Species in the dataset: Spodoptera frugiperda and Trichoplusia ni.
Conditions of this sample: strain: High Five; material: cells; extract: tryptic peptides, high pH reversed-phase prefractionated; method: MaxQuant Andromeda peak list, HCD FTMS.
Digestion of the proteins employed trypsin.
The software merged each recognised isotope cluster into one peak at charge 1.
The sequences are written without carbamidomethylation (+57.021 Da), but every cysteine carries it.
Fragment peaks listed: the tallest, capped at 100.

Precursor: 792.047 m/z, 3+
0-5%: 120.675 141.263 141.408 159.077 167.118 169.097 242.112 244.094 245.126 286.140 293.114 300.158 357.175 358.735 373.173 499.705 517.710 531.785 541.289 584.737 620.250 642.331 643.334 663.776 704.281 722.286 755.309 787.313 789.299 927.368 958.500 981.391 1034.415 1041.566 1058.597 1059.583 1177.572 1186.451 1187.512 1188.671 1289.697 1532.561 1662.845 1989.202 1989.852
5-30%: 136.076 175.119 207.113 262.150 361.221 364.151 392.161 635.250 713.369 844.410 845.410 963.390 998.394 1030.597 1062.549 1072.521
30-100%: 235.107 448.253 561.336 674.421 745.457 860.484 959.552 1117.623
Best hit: AYEPFM(ox)NESTASAVDALLSVSR
Assignment confidence: 99%
Lower-ranked matches: none
Calculated monoisotopic mass: 2373.1158 Da
Backbone bonds with an ion: 17 of 21
Protein match: Uncharacterized protein LOC113503390 (LOC113503390, A0A7E5WL96)
Position in protein: 817-838
Species: Trichoplusia ni
Observed mass: 2373.119 Da
Order taken from the database: A1-Y2, P4-M6, N7-E8
Peak labels:
136.076 immonium Y
159.077 internal-AS
175.119 y1
207.113 a2
235.107 b2
244.094 internal-NE
245.126 y2-17
262.150 y2
286.140 internal-AVD
293.114 internal-YE
300.158 internal-DAL
357.175 internal-AVDA
361.221 y3
364.151 b3
373.173 internal-SAVD
448.253 y4
561.336 y5
635.250 internal-PFM(ox)NE
674.421 y6
722.286 internal-PFM(ox)NES
745.457 y7
755.309 b6
860.484 y8
959.552 y9
998.394 b8
1030.597 y10
1117.623 y11
1188.671 y12
1289.697 y13